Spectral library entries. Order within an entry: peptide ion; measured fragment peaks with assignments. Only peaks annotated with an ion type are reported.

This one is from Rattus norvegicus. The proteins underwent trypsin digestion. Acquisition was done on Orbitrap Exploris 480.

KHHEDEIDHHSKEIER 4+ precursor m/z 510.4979
175.12 78 y(1)
225.10 17 internal HS
245.08 9 internal ED
247.13 10 internal HH-CO
249.13 20 b(2)-NH3
253.09 13 internal DH
266.16 14 b(2)
267.11 12 internal HE
275.13 37 internal HH
403.22 10 b(3)
417.25 29 y(3)
506.00 8 parent-H2O++++
519.19 11 internal HHED
546.29 46 y(4)
647.29 22 b(5)
674.38 32 y(5)
759.31 12 b(6)-NH3
761.42 100 y(6)
776.33 10 b(6)
898.47 92 y(7)
955.94 8 y(15)++
1004.44 12 b(8)
1019.99 20 parent++
1035.53 82 y(8)
1113.51 8 a(9)
1141.50 13 b(9)
1150.56 27 y(9)
1245.64 8 y(10)-H2O
1374.68 15 y(11)-H2O
1392.69 9 y(11)
1507.72 17 y(12)
1773.81 30 y(14)
1910.87 27 y(15)
Match confidence: 99%

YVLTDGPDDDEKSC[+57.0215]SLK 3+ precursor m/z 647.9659
129.10 100 y(1)-H2O
133.04 14 imm C(cam)
136.08 95 imm Y
147.11 47 y(1)
235.14 78 a(2)
263.14 30 b(2)
594.29 9 y(5)
722.38 31 y(6)
1293.55 16 y(11)
1350.58 39 y(12)
1465.60 18 y(13)
1566.66 20 y(14)
1679.74 15 y(15)
Match confidence: 99%